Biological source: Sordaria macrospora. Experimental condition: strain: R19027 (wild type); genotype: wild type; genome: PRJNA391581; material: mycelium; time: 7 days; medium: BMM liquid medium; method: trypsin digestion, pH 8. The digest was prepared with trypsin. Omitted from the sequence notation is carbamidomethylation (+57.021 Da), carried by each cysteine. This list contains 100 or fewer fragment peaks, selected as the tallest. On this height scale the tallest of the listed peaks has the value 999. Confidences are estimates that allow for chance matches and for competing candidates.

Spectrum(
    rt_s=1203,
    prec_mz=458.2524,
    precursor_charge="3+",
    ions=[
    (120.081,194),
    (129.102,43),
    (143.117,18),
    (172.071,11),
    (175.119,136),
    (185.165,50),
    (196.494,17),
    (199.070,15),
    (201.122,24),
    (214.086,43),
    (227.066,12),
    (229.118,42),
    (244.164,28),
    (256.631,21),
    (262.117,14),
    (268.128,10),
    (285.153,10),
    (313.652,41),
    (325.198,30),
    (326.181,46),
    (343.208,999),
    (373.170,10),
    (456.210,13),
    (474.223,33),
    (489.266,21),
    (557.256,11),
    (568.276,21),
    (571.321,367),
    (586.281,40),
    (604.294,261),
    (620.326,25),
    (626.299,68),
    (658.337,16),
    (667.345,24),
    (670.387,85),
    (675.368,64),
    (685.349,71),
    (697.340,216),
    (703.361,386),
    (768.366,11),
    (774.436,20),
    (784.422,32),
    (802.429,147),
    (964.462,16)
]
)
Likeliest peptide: KTTTGDVVIDPAR (prob. 99%)
Modified residues: none | Theoretical neutral mass: 1371.7358 Da | Error: -0.3 ppm | Intensity explained: 74% | Bond coverage: 6 of 12 | Source protein: Ketoreductase domain-containing protein (SMACR_08374, A0A8S8ZRU2) | Location: 180-192 | Organism: Sordaria macrospora | Precursor neutral mass: 1371.735 Da | Stretches of unproven order: K1-G5, I9-D10, P11-A12
Annotated peaks: y1+ (175.12) | internal ID-CO (201.12) | internal ID (229.12) | y3-H2O+ (325.20) | y3-NH3+ (326.18) | y3+ (343.21) | internal TGDV (373.17) | b5+ (489.27) | y5+ (571.32) | b6-H2O+ (586.28) | b6+ (604.29) | y6+ (670.39) | a7+ (675.37) | b7-H2O+ (685.35) | b7+ (703.36) | a8+ (774.44) | b8-H2O+ (784.42) | b8+ (802.43)